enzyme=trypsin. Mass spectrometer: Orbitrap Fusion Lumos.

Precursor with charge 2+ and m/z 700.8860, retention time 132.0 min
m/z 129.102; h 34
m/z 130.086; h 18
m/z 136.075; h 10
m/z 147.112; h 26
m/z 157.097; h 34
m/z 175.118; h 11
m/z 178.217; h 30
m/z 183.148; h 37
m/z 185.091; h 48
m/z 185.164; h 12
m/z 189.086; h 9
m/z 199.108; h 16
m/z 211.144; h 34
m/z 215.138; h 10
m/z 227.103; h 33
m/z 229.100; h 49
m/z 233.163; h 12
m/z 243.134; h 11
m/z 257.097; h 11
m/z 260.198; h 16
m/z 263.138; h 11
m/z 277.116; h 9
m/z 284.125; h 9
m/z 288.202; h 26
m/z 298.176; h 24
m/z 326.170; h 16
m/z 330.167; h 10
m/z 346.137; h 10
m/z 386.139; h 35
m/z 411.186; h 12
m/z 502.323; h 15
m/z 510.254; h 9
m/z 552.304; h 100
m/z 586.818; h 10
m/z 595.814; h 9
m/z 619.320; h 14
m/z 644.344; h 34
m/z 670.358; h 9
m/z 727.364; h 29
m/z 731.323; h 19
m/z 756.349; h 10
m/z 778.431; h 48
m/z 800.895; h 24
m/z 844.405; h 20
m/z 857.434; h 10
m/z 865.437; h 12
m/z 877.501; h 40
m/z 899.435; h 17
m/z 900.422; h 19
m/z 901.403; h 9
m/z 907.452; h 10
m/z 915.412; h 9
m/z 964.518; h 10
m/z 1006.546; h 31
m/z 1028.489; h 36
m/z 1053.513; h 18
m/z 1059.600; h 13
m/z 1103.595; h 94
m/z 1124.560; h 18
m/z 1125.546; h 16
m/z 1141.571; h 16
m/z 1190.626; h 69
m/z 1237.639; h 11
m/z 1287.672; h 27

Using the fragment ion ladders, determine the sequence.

Precursor (2+) at m/z 700.8860: neutral mass 1399.757 Da.

In the y series, reading runs from the C-terminus and begins at water plus a proton (19.018):
y1 147.112: +128.094 = K
y2 260.198: +113.086 = L/I
y4 502.323: +242.125 = possibly E + L/I, or K + N
y6 778.431: +276.108 = possibly E + F
y7 877.501: +99.070 = V
y8 1006.546: +129.045 = E
y9 1103.595: +97.049 = P
y10 1190.626: +87.031 = S
y11 1287.672: +97.046 = P
Subtract the last y ion from the whole peptide (MH+): 113.09 = L/I

The b-ion series, read from the N-terminus, with a start of 1.007 (one proton):
b2 211.144: +210.137 = possibly L/I + P
b3 298.176: +87.032 = S
b 1028.489: +730.313 = residues left unassigned
b 1141.571: +113.082 = L/I
Subtracting water and the last b ion from MH+: 241.18 = possibly K + L/I

Across the two ladders, b 1028.489 to the complement of y 502.323: 129.04 = E

From these steps alone: LPSPEV<276.108>ELLK. Read L as L or I.

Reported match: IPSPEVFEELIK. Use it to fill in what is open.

276.108 = FE (calculated 276.111)
Peptide mass: 1399.760 Da (calculated).

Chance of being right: 0.99
Annotated peaks:
mz,ion
147.112,y1 +K
260.198,y2 +I
502.323,y4 +EL
778.431,y6 +FE
877.501,y7 +V
1006.546,y8 +E
1103.595,y9 +P
552.304,y9++
1190.626,y10 +S
595.814,y10++
1287.672,y11 +P
644.344,y11++
211.144,b2 +IP
298.176,b3 +S
1028.489,b9
1141.571,b10 +L
129.102,y1-H2O
130.086,y1-NH3
586.818,y10-H2O++
183.148,a2
157.097,int(PS-CO)
185.091,int(PS)
199.108,int(PE-CO)
215.138,int(EL-CO)
227.103,int(PE)
243.134,int(EL)
277.116,int(FE)
326.170,int(PEV)
411.186,int(PSPE)
510.254,int(PSPEV)
731.323,int(PEVFEE)